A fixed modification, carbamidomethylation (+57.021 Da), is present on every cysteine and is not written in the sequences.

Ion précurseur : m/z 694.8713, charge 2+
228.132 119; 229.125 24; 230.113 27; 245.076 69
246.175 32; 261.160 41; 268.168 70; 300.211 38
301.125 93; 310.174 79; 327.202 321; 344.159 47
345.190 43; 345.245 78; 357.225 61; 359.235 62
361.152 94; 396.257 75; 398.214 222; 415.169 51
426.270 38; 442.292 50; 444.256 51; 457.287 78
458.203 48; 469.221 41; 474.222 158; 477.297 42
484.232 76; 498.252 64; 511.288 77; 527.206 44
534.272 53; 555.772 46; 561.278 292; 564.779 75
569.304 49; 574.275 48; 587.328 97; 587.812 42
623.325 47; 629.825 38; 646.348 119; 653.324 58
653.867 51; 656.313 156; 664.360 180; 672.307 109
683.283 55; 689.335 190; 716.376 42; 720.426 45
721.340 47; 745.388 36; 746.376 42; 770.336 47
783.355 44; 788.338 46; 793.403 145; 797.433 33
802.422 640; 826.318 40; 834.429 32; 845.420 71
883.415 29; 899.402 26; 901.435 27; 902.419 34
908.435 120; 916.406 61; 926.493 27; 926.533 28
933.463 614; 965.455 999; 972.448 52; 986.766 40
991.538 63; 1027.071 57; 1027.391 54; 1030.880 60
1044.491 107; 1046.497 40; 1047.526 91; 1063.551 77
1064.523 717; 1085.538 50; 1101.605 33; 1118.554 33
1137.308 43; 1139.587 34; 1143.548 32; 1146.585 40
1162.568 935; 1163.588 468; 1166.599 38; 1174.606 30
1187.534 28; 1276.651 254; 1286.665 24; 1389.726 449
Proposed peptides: {"IITQMLQYHNK": "secure"}
Modifications: none
Chemical formula: C62H101N17O17S
Theoretical neutral mass: 1387.7282 Da
Mass error: -0.1 ppm
Explained intensity: 31%
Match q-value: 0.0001
Protein match: Calcium-activated potassium channel subunit alpha-1 (KCNMA1, Q12791)
Location: 521-531
Protein's organism: Homo sapiens
Neutral mass: 1387.728 Da
Peak identities: 261.160 y2 | 398.214 y3 | 561.278 y4 | 689.335 y5 | 802.422 y6 | 933.463 y7 | 1162.568 y9 | 587.328 b5 | 991.538 b8 | 672.307 y5-17 | 1044.491 y8-17 | 629.825 y10-17(2+) | 569.304 b5-18 | 361.152 TQM internal

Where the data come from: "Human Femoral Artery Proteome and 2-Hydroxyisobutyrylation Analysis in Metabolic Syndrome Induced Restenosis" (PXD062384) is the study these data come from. The biological material was derived from Homo sapiens. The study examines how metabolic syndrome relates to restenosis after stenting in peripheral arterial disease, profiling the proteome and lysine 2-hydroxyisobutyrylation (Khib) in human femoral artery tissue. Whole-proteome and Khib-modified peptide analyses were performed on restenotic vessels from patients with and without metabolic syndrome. The protease here was trypsin. Source instrument: timsTOF Pro. Fragments with a clear isotope pattern were recalculated as singly charged ions.